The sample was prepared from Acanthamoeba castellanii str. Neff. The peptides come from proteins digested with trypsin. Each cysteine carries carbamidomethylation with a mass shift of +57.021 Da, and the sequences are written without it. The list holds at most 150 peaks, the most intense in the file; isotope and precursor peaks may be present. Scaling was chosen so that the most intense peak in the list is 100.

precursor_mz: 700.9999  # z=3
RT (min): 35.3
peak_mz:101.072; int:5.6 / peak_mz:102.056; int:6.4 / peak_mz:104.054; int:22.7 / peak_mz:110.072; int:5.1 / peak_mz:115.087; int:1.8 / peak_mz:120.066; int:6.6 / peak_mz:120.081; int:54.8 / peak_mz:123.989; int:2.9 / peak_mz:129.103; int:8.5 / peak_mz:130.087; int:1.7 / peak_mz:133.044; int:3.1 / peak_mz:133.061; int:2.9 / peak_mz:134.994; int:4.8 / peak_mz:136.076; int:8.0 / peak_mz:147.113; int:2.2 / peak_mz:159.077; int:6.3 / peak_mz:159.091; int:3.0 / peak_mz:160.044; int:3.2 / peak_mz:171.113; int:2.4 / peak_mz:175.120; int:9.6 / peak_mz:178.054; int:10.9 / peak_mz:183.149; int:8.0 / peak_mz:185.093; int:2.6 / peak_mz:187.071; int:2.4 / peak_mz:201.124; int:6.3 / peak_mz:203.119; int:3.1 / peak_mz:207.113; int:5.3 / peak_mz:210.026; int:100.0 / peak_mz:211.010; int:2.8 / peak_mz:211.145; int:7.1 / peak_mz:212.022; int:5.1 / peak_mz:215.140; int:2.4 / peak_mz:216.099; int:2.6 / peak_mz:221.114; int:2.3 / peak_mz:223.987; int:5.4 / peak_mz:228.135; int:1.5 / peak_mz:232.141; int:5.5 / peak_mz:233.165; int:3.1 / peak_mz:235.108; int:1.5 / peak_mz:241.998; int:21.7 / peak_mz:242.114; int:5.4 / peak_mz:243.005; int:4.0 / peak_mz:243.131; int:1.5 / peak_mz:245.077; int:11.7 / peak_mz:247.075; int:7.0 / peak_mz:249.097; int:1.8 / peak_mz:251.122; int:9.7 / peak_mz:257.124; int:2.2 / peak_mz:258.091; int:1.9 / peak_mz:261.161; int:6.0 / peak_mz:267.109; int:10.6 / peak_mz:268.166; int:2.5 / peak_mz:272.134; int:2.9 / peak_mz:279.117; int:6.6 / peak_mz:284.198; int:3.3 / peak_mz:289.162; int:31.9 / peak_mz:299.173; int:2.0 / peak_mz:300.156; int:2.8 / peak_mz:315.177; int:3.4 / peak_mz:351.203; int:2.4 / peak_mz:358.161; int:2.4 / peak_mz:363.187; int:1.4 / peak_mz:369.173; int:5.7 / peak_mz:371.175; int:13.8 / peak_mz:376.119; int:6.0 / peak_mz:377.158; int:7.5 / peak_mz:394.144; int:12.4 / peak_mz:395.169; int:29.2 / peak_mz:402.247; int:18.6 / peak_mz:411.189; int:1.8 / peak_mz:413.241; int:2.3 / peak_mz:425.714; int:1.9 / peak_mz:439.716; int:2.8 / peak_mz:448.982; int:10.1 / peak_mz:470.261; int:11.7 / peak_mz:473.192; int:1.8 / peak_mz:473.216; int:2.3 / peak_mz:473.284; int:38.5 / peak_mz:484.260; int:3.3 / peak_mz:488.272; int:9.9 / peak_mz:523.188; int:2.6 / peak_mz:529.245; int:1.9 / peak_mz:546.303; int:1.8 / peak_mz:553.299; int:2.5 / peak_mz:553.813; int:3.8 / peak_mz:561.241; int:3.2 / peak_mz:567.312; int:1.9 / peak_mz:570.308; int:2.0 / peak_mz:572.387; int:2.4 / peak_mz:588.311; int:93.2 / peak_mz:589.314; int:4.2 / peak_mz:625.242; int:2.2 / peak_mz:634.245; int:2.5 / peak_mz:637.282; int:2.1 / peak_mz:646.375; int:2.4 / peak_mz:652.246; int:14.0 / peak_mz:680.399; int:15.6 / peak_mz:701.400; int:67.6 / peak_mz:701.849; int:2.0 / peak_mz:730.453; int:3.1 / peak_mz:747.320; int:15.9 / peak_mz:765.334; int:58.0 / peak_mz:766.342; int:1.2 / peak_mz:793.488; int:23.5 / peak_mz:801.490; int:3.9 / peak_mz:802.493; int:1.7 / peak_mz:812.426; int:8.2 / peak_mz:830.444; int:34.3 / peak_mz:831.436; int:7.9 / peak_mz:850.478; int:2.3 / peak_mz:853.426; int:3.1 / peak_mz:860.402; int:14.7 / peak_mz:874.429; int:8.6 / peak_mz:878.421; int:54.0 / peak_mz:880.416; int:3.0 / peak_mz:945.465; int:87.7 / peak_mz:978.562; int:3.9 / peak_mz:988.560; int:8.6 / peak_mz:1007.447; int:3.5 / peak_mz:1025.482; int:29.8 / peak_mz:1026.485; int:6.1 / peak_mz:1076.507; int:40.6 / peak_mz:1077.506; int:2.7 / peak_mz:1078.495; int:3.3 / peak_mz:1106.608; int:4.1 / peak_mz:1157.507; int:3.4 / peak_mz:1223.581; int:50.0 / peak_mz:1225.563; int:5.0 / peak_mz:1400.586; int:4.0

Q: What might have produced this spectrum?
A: EHQPCIIFMDEIDAIGGR, 0.99

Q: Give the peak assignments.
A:
101.072	imm. Q
102.056	a1
104.054	imm. M
110.072	imm. H
120.081	imm. F
133.044	imm. C(cam)
159.077	int DA-CO
171.113	int IG
175.120	y1
187.071	int DA
228.135	int IGG
232.141	y2
233.165	int IF-CO
245.077	int DE
247.075	int MD
249.097	b2-H2O
251.122	int FM-CO
258.091	int PC
261.161	int IF
267.109	b2
272.134	y3-NH3
279.117	int FM
289.162	y3
299.173	int AIGG
300.156	int IDA
351.203	y7++
358.161	int DEI
371.175	int PCI
376.119	int MDE
377.158	b3-H2O
394.144	int FMD
395.169	b3
402.247	y4
413.241	int IDAI
439.716	b7++
473.192	int DEID
473.284	y5
484.260	int PCII
523.188	int FMDE
570.308	y6-H2O
588.311	y6
589.314	y6 M+1
634.245	b5-H2O
652.246	b5
747.320	b6-H2O
765.334	b6
766.342	b6 M+1
812.426	y8-H2O
830.444	y8
860.402	b7-H2O
878.421	b7
945.465	y9
1025.482	b8
1026.485	b8 M+1
1076.507	y10
1077.506	y10 M+1
1223.581	y11
1400.586	b11

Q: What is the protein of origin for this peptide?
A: 26S proteasome AAAATPase subunit RPT4a, putative (ACA1_315060, L8GZM9), residues 226 to 243.

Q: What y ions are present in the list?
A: y1, y2, y3, y4, y5, y6, y7, y8, y9, y10 and y11.

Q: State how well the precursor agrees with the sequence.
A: The m/z calculates to 700.9996, so the error is +0.5 ppm.

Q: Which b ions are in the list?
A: b2, b3, b5, b6, b7, b8 and b11.